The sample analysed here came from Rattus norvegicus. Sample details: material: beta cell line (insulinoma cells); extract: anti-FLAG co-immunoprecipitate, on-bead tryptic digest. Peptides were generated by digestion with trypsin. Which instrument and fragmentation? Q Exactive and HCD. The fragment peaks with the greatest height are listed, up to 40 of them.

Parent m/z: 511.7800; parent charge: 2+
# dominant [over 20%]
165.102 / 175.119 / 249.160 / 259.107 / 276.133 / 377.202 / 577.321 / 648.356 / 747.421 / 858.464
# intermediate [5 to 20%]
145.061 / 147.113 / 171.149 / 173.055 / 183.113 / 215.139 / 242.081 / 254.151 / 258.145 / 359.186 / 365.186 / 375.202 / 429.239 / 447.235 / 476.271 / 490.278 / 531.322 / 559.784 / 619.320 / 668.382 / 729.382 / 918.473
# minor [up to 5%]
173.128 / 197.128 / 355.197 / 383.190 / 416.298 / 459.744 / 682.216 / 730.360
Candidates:
1) FQVATVTEK	very strong, 99%
Theoretical neutral mass: 1021.5444 Da; Precursor error: +1.0 ppm; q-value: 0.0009; Protein: Proteasome subunit beta type-4 (Psmb4, P34067); Species: Rattus norvegicus; Measured neutral mass: 1021.545 Da
Annotation:
747.421 → y_7
276.133 → b_2
377.202 → y_3
648.356 → y_6
259.107 → b_2-17
577.321 → y_5
147.113 → y_1
476.271 → y_4
258.145 → y_2-18
429.239 → y_8-18^2
375.202 → b_3